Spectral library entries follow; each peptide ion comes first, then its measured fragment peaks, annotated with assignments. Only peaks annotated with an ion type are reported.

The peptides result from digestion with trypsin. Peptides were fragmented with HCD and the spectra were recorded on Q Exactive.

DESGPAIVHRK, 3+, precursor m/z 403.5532
84.0454; 143 imm. E-18
84.0818; 240 imm. K-17
86.0974; 307 imm. L/I
88.0403; 194 a1
102.0558; 189 imm. E
110.0722; 103 imm. H
127.0873; 38 internal GP-28
129.1030; 298 y1-18
130.0869; 59 y1-17
141.1029; 55 internal PA-28
147.1136; 107 y1
155.0823; 48 internal GP
169.0979; 102 internal PA
217.0829; 999 a2
220.6411; 51 y3(2+)
226.1196; 59 internal GPA
242.1145; 106 internal SGP
245.0779; 374 b2
270.1758; 66 y4(2+)
303.2153; 94 y2
313.1523; 163 internal SGPA
326.7178; 98 y5(2+)
362.2361; 105 y6(2+)
410.7630; 568 y7(2+)
439.2739; 374 y8(2+)
473.7846; 69 y9-18(2+)
482.7902; 953 y9(2+)
538.3066; 97 y10-18(2+)
539.3435; 508 y4
652.4279; 249 y5
723.4669; 144 y6
Conf.: almost certain, 99%

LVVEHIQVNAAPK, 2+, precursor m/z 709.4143
101.0719; 73 imm. Q
102.0560; 55 imm. E
110.0721; 226 imm. H
129.1030; 377 y1-18
130.0869; 62 y1-17
147.1134; 223 y1
185.1656; 263 a2
213.1606; 406 b2
226.1559; 194 y2-18
244.1666; 999 y2
267.1097; 67 internal EH
315.2033; 109 y3
380.1940; 66 internal EHI
386.2410; 66 y4
479.2642; 51 internal VEHI
500.2849; 71 y5
552.3193; 71 b10(2+)
599.3538; 82 y6
603.3378; 433 y11(2+)
652.8724; 82 y12(2+)
691.4170; 213 b6
700.9069; 45 precursor-17(2+)
727.4129; 247 y7
819.4761; 86 b7
918.5440; 135 b8
1032.5887; 70 b9
1103.6261; 138 b10
1174.6636; 348 b11
1205.6682; 137 y11
Conf.: almost certain, 99%

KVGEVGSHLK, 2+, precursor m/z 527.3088
84.0454; 32 imm. E-18
84.0818; 541 imm. K-17
86.0974; 122 imm. L/I
101.1083; 75 a1
102.0560; 24 imm. E
110.0723; 64 imm. H
129.1030; 999 y1-18
130.0871; 56 y1-17
147.1134; 201 y1
157.0980; 48 internal VG
210.1612; 35 b2-18
211.1449; 38 b2-17
228.1715; 96 b2
260.1980; 83 y2
388.7075; 27 b8-18(2+)
395.2063; 33 internal GSHL
397.2592; 21 y3
397.7133; 197 b8(2+)
414.2369; 29 b4
454.2550; 79 b9(2+)
463.2609; 47 y9(2+)
513.3080; 22 b5
518.3031; 149 precursor-18(2+)
518.7978; 201 precursor-17(2+)
541.3120; 89 y5
640.3807; 101 y6
657.3585; 22 b7
769.4230; 23 y7
794.4189; 138 b8
808.4353; 33 y8-18
826.4456; 645 y8
907.5031; 113 b9
925.5142; 297 y9
Conf.: almost certain, 99%